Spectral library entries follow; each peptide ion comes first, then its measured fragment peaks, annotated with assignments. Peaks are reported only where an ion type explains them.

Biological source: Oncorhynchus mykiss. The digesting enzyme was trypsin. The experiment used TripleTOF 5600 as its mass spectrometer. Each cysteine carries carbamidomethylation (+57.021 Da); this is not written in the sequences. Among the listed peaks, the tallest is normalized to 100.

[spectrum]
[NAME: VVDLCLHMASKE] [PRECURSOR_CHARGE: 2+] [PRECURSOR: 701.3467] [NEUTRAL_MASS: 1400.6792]
mass|Relative intensity [%]|assignment
1302.6075|13|y11
1203.5554|100|y10
1126.5297|27|b10
1088.5227|18|y9
975.4389|68|y8
968.4802|13|b8
651.8145|23|y11++
565.2639|22|y5
488.2197|14|y8++
328.1853|9|VDL internal
314.1656|33|b3
Confidence: 0.99

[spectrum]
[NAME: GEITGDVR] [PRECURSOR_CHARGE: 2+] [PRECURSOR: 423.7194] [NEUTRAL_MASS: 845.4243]
mass|Relative intensity [%]|assignment
660.3677|55|y6
642.3546|2|y6-H2O
547.2845|100|y5
530.2632|2|y5-NH3
529.2804|1|y5-H2O
446.2361|32|y4
401.2075|6|b4
389.2133|2|y3
383.1903|1|b4-H2O
330.6896|6|y6++
321.6833|2|y6-H2O++
300.1561|8|b3
274.1885|40|y2
274.1021|1|TGD internal
272.1621|3|a3
257.1633|2|y2-NH3
215.1383|5|IT internal
Confidence: 0.99

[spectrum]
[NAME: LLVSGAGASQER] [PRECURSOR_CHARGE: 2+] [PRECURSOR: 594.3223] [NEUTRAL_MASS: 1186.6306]
mass|Relative intensity [%]|assignment
1074.5496|2|y11
961.4677|56|y10
944.4412|1|y10-NH3
943.4579|1|y10-H2O
862.3951|100|y9
844.3806|3|y9-H2O
775.3675|34|y8
756.4179|4|b9
718.3544|10|y7
647.3078|23|y6
630.2861|1|y6-NH3
590.2985|4|y5
541.3283|2|b6
519.2505|6|y4
481.2391|2|y10++
472.2346|2|y10-H2O++
432.2149|2|y3
413.2835|1|b4
326.2439|4|b3
304.1578|2|y2
273.1197|1|SGAG internal
244.1283|2|VSG internal
227.1758|23|b2
226.1171|1|VSG-H2O internal
Confidence: 0.99

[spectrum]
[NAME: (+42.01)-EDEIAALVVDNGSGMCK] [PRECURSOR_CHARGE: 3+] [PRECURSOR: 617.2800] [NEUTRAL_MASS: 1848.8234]
mass|Relative intensity [%]|assignment
1321.6440|5|y13
1250.5681|7|y12
1233.5436|8|y12-NH3
1179.5359|15|y11
1066.4635|74|y10
1048.4399|6|y10-H2O
967.4039|100|y9
868.3259|86|y8
851.2892|13|y8-NH3
753.3002|48|y7
736.2849|8|y7-NH3
671.2894|36|b6
639.2554|30|y6
600.2536|25|b5
582.2372|25|y5
529.2131|33|b4
501.2222|15|a4
429.1954|17|DEIA internal
416.1301|46|b3
358.1635|11|DEI internal
355.2336|15|AALV internal
307.1451|19|y2
287.0873|26|b2
259.0935|5|a2
256.1670|34|IAA internal
245.0777|54|DE internal
243.1344|5|EI internal
217.0813|7|DE-CO internal
Confidence: 0.99

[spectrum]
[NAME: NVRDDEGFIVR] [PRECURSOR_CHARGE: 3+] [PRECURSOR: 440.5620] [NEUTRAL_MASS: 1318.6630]
mass|Relative intensity [%]|assignment
933.4305|15|y8-NH3
916.3748|6|b8-NH3
786.3387|58|b7
769.3014|17|b7-NH3
729.3156|17|b6
603.3230|14|y10++
600.2751|20|b5
591.3647|68|y5
583.2413|13|b5-NH3
553.7819|24|y9++
534.3414|22|y4
387.2679|100|y3
274.1914|54|y2
267.6709|9|y4++
213.1612|6|IV internal
Confidence: 0.99